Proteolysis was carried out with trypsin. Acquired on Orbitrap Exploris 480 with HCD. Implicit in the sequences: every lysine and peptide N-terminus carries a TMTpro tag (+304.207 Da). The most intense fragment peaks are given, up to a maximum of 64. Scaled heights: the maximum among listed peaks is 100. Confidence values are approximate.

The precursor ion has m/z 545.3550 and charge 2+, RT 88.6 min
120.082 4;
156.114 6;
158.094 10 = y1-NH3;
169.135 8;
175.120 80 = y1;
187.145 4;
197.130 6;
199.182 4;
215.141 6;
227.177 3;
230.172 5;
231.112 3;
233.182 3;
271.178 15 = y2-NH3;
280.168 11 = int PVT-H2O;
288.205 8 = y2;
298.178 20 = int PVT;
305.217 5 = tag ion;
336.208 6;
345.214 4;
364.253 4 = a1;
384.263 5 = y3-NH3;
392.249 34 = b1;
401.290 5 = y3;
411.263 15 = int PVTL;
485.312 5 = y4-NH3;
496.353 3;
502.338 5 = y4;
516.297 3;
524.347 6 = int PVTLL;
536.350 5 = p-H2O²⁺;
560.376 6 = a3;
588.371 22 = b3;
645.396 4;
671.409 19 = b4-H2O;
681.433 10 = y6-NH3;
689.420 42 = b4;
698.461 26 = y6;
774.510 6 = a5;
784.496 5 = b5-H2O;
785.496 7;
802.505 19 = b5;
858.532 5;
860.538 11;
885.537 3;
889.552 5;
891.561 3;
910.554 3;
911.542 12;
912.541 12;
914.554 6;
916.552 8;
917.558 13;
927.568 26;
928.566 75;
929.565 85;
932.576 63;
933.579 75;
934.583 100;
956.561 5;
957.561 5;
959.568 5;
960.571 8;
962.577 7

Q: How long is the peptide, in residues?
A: A total of 7 residues.

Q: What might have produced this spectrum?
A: SPVTLLR [near certain, 99%]